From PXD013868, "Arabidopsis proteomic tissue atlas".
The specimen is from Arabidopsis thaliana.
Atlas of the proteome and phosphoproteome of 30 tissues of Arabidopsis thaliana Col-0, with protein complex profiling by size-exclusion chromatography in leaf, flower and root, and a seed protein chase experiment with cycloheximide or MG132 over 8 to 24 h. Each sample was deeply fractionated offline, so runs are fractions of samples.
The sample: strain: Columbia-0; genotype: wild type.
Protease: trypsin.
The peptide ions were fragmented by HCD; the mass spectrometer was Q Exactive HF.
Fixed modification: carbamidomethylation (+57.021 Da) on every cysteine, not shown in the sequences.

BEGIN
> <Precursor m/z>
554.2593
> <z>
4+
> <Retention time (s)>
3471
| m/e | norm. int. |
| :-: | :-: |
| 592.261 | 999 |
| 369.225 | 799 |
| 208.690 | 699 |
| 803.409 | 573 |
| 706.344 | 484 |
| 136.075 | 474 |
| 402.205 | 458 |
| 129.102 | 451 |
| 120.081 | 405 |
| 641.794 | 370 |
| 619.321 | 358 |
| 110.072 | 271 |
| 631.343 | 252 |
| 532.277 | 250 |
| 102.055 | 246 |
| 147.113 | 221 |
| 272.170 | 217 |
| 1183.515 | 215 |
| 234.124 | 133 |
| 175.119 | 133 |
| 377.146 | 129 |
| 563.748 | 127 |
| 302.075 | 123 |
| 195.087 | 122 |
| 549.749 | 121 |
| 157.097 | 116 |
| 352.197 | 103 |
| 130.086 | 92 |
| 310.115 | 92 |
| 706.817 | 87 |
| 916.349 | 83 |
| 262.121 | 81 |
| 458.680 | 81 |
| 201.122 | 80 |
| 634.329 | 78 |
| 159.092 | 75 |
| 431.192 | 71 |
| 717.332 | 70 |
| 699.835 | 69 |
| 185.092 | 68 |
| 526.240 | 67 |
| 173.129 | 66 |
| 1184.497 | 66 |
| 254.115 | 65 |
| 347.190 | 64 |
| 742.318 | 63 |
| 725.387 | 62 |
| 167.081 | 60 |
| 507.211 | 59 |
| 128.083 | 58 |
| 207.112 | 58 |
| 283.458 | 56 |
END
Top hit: GHDYRDDGPLGVEPSSYPPR (0.99)
Modifications: none
Elemental formula: C96H140N28O33
Monoisotopic mass: 2213.0138 Da
Precursor mass error: -2.6 ppm
Cleavages seen: 13 of 19
Stretches of unproven order: G1-H2, Y4-G8, S16-Y17
Peak assignments: {"imm E": 102.055, "imm H": 110.072, "int(GV-CO)": 129.102, "imm Y": 136.075, "int(GV)": 157.097, "int(PS-H2O)": 167.081, "y1": 175.119, "int(PS)": 185.092, "b2": 195.087, "y2": 272.170, "b3": 310.115, "y3-NH3": 352.197, "y3": 369.225, "y7++": 402.205, "b8++": 458.680, "b9++": 507.211, "b10++": 563.748, "b11++": 592.261, "y5": 619.321, "b12++": 641.794, "y6": 706.344, "y7": 803.409, "b8": 916.349, "b11": 1183.515}